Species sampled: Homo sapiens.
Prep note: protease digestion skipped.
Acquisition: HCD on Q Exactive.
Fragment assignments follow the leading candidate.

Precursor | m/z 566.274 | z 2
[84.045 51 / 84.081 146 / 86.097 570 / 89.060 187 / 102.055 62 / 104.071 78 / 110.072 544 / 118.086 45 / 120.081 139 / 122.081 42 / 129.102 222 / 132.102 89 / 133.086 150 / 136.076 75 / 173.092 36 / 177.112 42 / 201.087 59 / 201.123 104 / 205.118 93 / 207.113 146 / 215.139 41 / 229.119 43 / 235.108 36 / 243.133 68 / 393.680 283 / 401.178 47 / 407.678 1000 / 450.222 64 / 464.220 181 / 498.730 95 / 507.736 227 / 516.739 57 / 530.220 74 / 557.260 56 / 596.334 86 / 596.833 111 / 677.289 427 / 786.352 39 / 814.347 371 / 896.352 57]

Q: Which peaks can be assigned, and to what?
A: imm(E-H2O) = 84.05, imm(L/I) = 86.10, imm(E) = 102.06, imm(H) = 110.07, y1 = 118.09, imm(F) = 120.08, int(IS) = 201.12, y2 = 205.12, b3 = 401.18, b6^2 = 407.68, b7^2 = 464.22, b8-H2O^2 = 498.73, b8^2 = 507.74, b4 = 530.22, b5 = 677.29, a6 = 786.35, b6 = 814.35

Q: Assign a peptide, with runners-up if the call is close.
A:
* REDEFHISV: 99%